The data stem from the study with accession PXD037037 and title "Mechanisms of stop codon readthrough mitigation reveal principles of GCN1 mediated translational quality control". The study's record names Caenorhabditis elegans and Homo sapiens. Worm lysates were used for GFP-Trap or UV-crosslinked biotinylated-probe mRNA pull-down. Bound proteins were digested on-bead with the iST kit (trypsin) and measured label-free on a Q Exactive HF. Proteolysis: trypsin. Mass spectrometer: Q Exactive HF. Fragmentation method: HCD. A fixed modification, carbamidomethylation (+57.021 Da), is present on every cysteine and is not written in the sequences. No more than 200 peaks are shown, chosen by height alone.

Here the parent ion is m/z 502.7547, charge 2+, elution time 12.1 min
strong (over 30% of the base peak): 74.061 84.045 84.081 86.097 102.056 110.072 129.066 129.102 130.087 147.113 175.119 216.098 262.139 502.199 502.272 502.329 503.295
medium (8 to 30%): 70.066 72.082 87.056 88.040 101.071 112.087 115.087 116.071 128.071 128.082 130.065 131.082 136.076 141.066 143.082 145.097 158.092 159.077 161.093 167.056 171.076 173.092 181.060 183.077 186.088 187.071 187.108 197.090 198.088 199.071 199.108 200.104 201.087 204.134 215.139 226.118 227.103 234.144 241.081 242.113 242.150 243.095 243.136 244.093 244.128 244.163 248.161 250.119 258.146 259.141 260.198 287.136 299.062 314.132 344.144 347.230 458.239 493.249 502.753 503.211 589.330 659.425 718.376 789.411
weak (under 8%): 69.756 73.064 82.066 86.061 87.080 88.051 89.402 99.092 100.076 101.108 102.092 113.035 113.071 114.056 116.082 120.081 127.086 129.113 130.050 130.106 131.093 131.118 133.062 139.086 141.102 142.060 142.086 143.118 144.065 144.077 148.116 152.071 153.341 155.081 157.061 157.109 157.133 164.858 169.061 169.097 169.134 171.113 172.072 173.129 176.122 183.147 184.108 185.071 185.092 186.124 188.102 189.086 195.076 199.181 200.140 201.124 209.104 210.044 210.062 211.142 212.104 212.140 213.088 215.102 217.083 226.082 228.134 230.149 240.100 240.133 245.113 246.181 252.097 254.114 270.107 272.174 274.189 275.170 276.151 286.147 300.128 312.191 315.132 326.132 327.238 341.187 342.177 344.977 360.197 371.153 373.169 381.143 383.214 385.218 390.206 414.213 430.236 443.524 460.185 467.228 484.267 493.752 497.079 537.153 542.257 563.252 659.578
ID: TNAENQVTK, almost certain
PTMs: none
Bonds covered: 6 of 8
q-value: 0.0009
Protein: Nipped-B-like protein scc-2 (scc-2, Q95XZ5)
Precursor neutral mass: 1003.495 Da
Stretches of unproven order: T1-N2, N5-Q6
Annotation:
* 72.08 = V immonium
* 74.06 = a1
* 84.05 = E-H2O immonium
* 84.08 = K-NH3 immonium
* 87.06 = N immonium
* 101.07 = Q immonium
* 101.11 = K immonium
* 102.06 = E immonium
* 129.10 = y1-H2O
* 130.09 = y1-NH3
* 147.11 = y1
* 148.12 = y1 iso1
* 188.10 = a2
* 198.09 = b2-H2O
* 199.07 = b2-NH3
* 216.10 = b2
* 230.15 = y2-H2O
* 248.16 = y2
* 259.14 = a3
* 270.11 = b3-NH3
* 287.14 = b3
* 315.13 = internal NAE
* 342.18 = internal NQV
* 347.23 = y3
* 502.75 = p++
* 589.33 = y5
* 718.38 = y6
* 789.41 = y7